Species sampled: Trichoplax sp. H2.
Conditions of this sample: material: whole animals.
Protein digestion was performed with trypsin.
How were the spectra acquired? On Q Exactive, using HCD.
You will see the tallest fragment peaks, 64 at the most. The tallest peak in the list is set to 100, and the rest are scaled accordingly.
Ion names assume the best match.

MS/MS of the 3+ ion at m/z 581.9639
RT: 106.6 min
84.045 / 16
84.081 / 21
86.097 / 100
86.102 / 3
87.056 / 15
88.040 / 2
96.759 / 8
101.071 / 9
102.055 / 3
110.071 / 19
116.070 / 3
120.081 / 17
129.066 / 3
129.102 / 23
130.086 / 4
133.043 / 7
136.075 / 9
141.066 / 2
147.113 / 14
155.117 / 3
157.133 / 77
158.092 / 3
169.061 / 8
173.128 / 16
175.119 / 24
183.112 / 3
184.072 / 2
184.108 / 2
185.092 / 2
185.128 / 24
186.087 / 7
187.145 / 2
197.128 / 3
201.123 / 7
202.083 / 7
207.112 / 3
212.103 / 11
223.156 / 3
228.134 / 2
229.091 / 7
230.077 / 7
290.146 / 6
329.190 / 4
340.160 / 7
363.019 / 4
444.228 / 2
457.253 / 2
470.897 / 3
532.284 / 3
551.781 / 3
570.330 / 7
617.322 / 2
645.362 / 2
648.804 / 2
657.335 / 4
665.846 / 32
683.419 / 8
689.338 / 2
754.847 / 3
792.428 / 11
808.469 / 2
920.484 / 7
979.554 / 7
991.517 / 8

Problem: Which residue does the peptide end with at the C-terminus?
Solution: Arginine, R.

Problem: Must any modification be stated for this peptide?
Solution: No, nothing to report.

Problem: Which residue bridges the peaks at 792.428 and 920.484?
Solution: It works out to 128.056, which fits glutamine (Q) (residue mass 128.059).

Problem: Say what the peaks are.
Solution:
175.119 y1
290.146 y2
532.284 y4
645.362 y5
792.428 y6
920.484 y7
991.517 y8
617.322 y10(2+)
665.846 y11(2+)
185.128 b2
158.092 y1-17
551.781 y9-17(2+)
657.335 y11-17(2+)
157.133 a2
184.108 internal PN-28
202.083 internal ND-28
212.103 internal PN
228.134 internal LN
230.077 internal ND
340.160 internal PNQ
84.045 imm Q-17
84.081 imm K-17
86.097 imm L/I
87.056 imm N
88.040 imm D
101.071 imm Q
120.081 imm F

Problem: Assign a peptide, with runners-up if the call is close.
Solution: ALNDPNQAQFLNKDR
Estimated confidence: very strong

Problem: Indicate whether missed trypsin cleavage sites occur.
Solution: Yes, 1: after K13.

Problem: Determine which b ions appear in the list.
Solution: b2.

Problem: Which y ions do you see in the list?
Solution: y1, y2, y4, y5, y6, y7, y8, y10 and y11.